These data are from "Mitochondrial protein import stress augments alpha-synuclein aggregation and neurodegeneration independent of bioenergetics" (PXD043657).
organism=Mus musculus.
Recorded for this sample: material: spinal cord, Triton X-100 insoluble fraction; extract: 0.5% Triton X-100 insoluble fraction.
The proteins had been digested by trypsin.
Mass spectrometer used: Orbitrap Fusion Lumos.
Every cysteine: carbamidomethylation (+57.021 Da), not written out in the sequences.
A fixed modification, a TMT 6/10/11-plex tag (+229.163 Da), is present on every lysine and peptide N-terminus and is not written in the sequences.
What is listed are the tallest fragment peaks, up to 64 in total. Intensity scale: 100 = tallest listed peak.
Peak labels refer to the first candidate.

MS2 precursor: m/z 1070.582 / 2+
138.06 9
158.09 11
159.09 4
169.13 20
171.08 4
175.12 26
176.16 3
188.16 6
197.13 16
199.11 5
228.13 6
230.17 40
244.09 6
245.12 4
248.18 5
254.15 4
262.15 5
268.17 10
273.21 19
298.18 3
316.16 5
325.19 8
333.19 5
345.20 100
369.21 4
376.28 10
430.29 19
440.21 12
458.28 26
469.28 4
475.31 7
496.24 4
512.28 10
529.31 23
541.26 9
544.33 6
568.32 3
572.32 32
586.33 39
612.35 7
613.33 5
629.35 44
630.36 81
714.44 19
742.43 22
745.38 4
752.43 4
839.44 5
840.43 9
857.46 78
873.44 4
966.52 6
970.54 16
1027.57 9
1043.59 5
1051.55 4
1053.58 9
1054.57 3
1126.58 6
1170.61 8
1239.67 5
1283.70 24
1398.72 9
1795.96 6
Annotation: 175.12 is y1 +R, 262.15 is y2 +S, 333.19 is y3 +A, 529.31 is y5 +PV, 630.36 is y6 +T, 745.38 is y7 +D, 873.44 is y8 +Q, 1170.61 is y11 +TPV, 1283.70 is y12 +L, 1398.72 is y13 +D, 1795.96 is y17, 345.20 is b1 +D, 458.28 is b2 +L, 572.32 is b3 +N, 629.35 is b4 +G, 742.43 is b5 +I, 857.46 is b6 +D, 970.54 is b7 +L, 158.09 is y1-NH3, 245.12 is y2-NH3, 316.16 is y3-NH3, 512.28 is y5-NH3, 612.35 is y6-H2O, 613.33 is y6-NH3, 1051.55 is y10-H2O, 839.44 is b6-H2O, 840.43 is b6-NH3, 1053.58 is b8-H2O, 1054.57 is b8-NH3, 430.29 is a2, 544.33 is a3, 714.44 is a5, 169.13 is internal PV-CO, 197.13 is internal PV, 199.11 is internal TP, 228.13 is internal LN, 244.09 is internal QD, 268.17 is internal PVA, 298.18 is internal TPV, 325.19 is internal PVQ, 369.21 is internal TPVA, 440.21 is internal PVQD, 541.26 is internal PVQDT, 230.17 is whole tag
Suggested sequence: DLNGIDLTPVQDTPVASR
Match confidence: almost certain
Also possible: none
Modified residues: only the fixed ones | Elemental formula: C89[13C]4H155N24[15N]O32 | Share of listed intensity explained: 83% | Cleavages seen: 14 of 17 | Taxon: Mus musculus | Precursor neutral mass: 2139.149 Da | Residues whose order the peaks leave open: T8-V10, P14-V15